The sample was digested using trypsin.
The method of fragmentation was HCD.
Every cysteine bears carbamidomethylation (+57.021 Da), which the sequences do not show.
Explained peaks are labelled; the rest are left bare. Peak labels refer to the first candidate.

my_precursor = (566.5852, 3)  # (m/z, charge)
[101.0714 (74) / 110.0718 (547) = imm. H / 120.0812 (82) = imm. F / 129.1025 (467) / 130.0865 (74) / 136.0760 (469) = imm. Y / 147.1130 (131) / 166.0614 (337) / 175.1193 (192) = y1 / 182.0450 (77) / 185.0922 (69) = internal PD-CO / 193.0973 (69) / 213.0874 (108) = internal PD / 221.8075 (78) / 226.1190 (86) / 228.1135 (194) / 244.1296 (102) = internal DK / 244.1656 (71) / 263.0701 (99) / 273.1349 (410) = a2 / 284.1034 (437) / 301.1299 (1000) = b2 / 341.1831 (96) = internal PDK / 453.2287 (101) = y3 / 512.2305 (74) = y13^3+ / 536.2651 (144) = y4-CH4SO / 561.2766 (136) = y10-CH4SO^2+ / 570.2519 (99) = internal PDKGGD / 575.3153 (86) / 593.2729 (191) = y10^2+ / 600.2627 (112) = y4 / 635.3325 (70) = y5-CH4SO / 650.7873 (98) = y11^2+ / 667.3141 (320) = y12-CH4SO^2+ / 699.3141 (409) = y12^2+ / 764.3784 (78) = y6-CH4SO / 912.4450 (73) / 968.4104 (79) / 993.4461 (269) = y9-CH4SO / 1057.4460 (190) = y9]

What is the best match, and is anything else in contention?
YHPDKGGDEVM(+15.99)FMR
Certainty: probable, 95%